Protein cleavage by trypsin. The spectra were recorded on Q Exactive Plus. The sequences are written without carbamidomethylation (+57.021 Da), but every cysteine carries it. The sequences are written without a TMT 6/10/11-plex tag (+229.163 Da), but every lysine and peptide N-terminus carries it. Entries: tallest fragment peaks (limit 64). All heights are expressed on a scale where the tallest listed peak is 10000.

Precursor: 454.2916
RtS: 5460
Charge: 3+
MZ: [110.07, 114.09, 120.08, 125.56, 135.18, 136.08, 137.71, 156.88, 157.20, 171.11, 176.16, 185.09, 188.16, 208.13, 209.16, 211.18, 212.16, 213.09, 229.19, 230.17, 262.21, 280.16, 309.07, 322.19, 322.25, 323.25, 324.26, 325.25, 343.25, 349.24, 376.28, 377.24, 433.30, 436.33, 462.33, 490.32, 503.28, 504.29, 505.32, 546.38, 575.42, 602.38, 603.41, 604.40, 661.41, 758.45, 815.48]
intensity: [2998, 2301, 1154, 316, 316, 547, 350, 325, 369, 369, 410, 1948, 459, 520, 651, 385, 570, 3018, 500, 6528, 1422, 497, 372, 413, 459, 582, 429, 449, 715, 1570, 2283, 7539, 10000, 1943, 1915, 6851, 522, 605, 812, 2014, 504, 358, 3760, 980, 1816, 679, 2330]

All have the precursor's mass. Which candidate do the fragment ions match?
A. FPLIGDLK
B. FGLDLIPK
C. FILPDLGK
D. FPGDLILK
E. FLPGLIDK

Answer C: FILPDLGK. b and y ions matched: 3 for A, 2 for B, 9 for C, 2 for D and 3 for E.

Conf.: confident
Fragment ions: y2 = 433.30; b1 = 377.24; b2 = 490.32; tag ion = 230.17; b3 = 603.41; int PD = 213.09; b5 = 815.48; y1 = 376.28; y3 = 546.38; int PD-CO = 185.09; a2 = 462.33; y4 = 661.41; a1 = 349.24; immonium F = 120.08; y5 = 758.45; a3 = 575.42; int LG = 171.11